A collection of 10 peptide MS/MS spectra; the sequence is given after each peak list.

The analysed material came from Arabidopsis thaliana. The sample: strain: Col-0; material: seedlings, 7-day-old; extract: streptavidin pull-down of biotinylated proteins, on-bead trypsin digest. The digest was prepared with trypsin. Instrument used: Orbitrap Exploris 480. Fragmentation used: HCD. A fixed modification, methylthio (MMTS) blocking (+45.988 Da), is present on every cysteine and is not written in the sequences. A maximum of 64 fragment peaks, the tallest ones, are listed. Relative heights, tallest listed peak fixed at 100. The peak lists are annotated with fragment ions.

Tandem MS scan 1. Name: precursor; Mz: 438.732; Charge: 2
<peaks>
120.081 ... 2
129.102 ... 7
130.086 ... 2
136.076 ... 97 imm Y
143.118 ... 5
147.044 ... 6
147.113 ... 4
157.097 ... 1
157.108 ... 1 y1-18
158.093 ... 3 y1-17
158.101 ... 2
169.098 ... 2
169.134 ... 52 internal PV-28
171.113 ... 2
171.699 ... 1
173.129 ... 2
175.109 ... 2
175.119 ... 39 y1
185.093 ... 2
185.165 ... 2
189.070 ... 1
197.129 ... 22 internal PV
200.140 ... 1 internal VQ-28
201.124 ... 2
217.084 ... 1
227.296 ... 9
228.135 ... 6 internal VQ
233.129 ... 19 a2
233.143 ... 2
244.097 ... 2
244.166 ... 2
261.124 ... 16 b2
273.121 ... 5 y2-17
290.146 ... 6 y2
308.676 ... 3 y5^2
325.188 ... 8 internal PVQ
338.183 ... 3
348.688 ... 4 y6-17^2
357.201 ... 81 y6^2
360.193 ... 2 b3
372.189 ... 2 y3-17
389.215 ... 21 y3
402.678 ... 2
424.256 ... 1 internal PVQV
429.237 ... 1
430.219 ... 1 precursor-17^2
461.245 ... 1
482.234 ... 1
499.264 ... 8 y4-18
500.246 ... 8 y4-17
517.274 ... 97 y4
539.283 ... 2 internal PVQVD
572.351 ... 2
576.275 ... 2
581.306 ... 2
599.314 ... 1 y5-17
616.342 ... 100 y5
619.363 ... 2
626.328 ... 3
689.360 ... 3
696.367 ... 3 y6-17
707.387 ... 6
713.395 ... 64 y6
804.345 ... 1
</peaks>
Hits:
1. YPVQVDR [99%]
Matched intensity: 88%
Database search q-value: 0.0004

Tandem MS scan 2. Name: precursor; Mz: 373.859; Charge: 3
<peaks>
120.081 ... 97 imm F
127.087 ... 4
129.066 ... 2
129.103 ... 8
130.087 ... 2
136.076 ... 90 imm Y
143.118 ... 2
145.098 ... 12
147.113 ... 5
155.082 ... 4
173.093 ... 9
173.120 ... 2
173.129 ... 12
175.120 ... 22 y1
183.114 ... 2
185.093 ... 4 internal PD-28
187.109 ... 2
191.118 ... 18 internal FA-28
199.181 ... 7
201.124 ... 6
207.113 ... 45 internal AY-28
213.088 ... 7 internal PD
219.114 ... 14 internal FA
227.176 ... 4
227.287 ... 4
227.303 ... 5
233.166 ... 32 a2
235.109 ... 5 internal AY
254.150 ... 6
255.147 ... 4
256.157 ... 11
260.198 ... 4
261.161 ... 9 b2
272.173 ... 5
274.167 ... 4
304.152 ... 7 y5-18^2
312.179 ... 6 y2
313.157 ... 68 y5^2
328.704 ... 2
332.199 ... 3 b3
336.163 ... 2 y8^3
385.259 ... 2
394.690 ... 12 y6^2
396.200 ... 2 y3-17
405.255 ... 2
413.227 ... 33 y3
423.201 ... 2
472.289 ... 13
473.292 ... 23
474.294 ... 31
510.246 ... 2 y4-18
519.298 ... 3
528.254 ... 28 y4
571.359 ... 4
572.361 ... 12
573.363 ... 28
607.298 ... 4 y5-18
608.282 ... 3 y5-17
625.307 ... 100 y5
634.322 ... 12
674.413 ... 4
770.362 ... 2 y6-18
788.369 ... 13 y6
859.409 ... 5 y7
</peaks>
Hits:
1. LFAYPDTHR [99%]
Matched intensity: 70%
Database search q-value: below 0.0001
Protein's organism: Bos taurus

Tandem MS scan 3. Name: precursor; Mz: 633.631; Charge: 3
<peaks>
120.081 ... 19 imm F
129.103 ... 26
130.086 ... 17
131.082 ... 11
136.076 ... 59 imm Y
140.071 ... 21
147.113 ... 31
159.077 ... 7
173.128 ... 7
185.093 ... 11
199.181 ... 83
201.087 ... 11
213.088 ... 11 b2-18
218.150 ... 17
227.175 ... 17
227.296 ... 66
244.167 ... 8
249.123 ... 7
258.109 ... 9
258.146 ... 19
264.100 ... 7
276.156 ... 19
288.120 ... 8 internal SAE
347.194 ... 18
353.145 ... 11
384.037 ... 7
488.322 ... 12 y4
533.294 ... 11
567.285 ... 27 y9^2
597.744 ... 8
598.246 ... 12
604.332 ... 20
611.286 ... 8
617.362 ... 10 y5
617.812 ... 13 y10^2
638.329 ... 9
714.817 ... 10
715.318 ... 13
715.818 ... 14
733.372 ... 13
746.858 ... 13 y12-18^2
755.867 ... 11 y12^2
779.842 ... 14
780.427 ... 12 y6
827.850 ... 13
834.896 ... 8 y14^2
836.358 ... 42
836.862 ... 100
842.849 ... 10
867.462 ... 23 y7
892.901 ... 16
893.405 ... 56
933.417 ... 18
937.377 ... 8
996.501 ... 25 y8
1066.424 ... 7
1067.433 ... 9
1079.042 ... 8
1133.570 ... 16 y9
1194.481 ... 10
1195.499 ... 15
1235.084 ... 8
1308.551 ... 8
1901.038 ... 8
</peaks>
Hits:
1. ETSAEFTHESYETVLR [99%]
Matched intensity: 23%
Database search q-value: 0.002

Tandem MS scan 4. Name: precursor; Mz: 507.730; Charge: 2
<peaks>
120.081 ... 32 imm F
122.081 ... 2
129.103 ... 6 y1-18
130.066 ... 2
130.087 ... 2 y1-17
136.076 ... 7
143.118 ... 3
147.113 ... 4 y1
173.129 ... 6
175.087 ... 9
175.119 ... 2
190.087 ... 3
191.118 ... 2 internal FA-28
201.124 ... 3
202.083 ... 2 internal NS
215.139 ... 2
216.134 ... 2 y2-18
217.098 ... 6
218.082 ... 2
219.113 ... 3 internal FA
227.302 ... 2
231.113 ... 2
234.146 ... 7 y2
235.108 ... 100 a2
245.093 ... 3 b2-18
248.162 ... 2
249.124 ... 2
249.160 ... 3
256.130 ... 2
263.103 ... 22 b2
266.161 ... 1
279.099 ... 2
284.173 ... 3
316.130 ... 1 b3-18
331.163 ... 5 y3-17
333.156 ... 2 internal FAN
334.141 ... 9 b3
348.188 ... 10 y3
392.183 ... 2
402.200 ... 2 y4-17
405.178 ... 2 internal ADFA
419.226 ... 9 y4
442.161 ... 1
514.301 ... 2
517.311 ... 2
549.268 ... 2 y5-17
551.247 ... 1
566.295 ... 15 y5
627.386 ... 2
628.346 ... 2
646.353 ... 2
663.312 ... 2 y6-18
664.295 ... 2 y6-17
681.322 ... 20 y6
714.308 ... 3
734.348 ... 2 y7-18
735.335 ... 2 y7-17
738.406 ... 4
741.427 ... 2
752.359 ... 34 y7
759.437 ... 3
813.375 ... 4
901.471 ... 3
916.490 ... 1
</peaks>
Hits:
1. DFADFANSK [99%]
Matched intensity: 76%
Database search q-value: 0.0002
Protein's organism: Arabidopsis thaliana

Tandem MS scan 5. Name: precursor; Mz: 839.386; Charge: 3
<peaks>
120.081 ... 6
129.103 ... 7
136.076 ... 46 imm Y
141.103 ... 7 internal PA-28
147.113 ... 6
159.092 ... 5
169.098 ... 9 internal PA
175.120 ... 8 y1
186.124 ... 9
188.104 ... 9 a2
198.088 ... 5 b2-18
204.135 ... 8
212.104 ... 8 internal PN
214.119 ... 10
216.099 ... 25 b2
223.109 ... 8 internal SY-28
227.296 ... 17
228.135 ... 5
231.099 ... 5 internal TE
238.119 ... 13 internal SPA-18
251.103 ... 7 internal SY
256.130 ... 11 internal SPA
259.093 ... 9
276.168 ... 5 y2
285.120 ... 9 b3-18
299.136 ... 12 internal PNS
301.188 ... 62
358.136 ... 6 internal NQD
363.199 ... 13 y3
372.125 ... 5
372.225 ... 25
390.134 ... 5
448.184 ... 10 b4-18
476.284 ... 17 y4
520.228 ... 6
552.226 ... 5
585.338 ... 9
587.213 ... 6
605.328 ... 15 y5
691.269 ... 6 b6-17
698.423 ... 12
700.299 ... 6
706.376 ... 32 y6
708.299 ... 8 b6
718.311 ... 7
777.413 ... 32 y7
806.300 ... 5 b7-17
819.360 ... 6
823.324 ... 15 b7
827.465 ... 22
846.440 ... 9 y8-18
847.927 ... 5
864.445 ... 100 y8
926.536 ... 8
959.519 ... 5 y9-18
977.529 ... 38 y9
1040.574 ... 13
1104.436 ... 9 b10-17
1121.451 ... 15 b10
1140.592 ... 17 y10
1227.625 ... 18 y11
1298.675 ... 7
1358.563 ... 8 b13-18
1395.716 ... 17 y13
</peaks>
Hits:
1. NTSYNQDPNSPASYLSATELSTR [99%]
Matched intensity: 67%
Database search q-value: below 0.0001

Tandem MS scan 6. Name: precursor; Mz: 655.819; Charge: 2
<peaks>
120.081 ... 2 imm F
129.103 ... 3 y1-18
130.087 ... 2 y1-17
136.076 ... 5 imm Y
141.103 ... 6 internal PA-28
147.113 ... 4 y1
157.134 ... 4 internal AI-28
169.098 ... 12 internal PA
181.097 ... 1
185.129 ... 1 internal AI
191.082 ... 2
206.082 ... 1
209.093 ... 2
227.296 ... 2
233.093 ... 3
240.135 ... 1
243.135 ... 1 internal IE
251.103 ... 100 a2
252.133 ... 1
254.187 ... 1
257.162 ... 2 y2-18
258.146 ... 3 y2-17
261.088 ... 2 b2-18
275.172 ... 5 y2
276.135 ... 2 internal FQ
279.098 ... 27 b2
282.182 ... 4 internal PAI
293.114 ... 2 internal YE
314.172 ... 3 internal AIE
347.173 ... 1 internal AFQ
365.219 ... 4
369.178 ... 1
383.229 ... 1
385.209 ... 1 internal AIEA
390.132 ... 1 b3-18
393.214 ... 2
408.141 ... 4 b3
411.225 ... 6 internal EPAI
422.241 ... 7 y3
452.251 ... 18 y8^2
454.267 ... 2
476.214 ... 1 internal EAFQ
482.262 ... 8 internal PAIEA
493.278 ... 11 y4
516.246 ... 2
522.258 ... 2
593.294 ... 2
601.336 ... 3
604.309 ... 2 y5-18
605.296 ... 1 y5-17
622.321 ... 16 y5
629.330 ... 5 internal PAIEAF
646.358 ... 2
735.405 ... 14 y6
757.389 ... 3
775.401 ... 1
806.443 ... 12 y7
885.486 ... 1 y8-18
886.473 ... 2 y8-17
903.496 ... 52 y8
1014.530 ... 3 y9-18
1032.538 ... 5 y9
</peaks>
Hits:
1. DYEPAIEAFQK [99%]
Matched intensity: 90%
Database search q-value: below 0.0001

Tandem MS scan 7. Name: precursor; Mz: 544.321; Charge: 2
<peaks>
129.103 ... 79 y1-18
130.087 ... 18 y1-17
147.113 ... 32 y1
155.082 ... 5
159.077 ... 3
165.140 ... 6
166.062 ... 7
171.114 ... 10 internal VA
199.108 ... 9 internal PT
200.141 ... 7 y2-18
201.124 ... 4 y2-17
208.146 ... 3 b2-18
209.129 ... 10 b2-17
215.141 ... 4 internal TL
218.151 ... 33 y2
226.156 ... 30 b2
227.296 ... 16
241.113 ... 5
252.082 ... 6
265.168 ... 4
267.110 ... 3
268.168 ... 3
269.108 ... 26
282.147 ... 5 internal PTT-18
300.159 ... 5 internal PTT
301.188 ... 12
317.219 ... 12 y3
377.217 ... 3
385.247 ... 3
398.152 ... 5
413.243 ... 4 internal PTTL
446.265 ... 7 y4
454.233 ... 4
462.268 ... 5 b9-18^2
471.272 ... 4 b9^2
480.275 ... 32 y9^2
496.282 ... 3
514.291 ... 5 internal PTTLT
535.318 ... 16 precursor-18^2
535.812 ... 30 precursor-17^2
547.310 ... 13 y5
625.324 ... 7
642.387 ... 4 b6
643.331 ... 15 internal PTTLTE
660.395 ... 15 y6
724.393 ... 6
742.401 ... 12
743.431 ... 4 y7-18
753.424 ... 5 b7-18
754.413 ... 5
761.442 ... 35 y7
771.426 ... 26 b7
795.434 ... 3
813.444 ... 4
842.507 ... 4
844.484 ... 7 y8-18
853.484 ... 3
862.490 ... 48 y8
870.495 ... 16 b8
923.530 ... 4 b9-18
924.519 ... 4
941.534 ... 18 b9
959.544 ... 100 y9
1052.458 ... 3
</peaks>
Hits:
1. KPTTLTEVAK [99%]
Matched intensity: 80%
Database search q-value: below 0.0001

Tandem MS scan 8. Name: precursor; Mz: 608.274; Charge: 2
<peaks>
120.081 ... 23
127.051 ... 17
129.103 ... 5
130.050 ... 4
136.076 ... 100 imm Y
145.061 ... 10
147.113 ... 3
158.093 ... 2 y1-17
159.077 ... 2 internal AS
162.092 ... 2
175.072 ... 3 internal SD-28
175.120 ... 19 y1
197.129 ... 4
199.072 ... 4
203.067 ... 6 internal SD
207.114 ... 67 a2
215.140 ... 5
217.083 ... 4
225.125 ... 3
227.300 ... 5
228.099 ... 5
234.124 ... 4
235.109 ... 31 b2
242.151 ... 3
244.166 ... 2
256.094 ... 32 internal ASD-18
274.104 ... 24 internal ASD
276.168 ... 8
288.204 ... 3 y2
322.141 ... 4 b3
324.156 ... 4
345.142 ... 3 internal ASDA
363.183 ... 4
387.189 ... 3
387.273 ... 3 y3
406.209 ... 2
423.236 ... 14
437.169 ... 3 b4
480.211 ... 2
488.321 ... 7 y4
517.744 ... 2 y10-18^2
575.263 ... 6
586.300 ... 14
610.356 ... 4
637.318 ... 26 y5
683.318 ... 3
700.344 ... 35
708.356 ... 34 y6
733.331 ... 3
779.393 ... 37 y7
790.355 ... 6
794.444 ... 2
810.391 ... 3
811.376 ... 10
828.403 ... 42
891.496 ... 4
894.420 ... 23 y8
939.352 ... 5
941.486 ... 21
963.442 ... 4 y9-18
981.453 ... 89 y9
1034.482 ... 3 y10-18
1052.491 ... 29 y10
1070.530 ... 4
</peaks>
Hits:
1. YASDAACTVLR [90%]
Matched intensity: 65%
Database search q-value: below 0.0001
Protein's organism: Arabidopsis thaliana

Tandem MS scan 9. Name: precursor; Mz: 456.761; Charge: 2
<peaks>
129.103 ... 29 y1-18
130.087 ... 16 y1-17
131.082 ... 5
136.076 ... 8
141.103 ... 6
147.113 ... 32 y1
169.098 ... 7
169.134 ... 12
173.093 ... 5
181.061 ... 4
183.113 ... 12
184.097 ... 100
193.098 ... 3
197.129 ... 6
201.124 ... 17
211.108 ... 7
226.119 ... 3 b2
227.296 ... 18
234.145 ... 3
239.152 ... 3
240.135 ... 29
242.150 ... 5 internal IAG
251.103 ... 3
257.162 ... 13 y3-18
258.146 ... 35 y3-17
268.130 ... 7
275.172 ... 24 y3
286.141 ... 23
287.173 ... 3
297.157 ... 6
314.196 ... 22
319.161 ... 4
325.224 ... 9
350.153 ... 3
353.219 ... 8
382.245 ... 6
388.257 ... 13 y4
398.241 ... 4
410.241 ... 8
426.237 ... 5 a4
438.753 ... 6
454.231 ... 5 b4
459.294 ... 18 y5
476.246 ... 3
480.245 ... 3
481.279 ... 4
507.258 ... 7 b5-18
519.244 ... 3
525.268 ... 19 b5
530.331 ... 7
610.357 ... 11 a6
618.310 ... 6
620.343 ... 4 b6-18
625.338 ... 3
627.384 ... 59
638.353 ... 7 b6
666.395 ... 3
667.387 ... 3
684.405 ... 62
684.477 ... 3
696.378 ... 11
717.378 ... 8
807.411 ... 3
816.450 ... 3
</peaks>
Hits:
1. QPLDAIAGK [99%]
Matched intensity: 32%
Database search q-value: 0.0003
Protein's organism: Arabidopsis thaliana

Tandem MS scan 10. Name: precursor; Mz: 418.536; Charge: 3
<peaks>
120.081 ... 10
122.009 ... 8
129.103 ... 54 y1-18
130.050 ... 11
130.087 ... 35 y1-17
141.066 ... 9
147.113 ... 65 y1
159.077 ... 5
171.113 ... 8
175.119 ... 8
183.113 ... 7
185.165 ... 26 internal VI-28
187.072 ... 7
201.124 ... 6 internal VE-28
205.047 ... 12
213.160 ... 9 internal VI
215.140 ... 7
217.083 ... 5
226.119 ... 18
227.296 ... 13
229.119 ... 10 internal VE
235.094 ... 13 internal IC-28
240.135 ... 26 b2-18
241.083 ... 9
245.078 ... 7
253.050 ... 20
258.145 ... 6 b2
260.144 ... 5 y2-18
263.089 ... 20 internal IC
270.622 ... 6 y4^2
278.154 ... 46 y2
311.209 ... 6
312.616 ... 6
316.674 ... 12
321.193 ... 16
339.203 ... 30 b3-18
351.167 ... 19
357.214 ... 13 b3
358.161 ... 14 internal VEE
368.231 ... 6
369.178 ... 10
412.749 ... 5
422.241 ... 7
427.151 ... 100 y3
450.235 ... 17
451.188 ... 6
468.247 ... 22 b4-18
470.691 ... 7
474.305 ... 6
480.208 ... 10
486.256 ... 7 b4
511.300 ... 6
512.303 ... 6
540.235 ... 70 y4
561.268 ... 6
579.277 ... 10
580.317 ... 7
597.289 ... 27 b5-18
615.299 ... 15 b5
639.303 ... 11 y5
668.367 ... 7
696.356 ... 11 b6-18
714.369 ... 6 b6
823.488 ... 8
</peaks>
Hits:
1. EKVEEVICMK [99%]
Matched intensity: 65%
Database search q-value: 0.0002